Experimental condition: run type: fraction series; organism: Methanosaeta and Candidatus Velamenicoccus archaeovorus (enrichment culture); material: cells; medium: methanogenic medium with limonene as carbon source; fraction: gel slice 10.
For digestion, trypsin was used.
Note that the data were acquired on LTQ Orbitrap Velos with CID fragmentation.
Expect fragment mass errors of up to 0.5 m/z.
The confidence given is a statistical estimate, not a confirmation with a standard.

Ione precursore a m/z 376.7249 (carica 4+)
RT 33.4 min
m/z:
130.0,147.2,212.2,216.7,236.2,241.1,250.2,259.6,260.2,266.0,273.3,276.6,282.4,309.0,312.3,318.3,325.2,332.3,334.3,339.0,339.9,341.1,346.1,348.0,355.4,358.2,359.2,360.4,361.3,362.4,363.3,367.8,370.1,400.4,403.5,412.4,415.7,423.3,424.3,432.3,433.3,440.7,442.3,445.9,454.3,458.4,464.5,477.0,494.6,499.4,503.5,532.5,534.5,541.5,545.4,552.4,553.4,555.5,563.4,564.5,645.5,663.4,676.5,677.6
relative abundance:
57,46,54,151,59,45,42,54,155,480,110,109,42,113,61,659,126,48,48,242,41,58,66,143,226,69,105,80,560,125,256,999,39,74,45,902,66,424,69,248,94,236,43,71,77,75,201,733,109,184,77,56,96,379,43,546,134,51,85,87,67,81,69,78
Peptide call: KIASVKPVEEYLK, probability 99%
Mods: none; Formula: C70H118N16O20; Precursor mass error: -0.2 ppm; Explained intensity: 46%; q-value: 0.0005; Precursor neutral mass: 1502.870 Da; Residues the ladder does not order: K1-S4, K6-V8
Assigned peaks: 147.2 = y(1); 260.2 = y(2); 318.3 = b(9)^3; 361.3 = b(10)^3; 400.4 = b(4); 412.4 = b(8)^2; 423.3 = y(3); 424.3 = y(3)+i; 477.0 = b(9)^2; 499.4 = b(5); 503.5 = y(8)^2; 541.5 = b(10)^2; 552.4 = y(4); 553.4 = y(4)+i; 663.4 = y(5)-H2O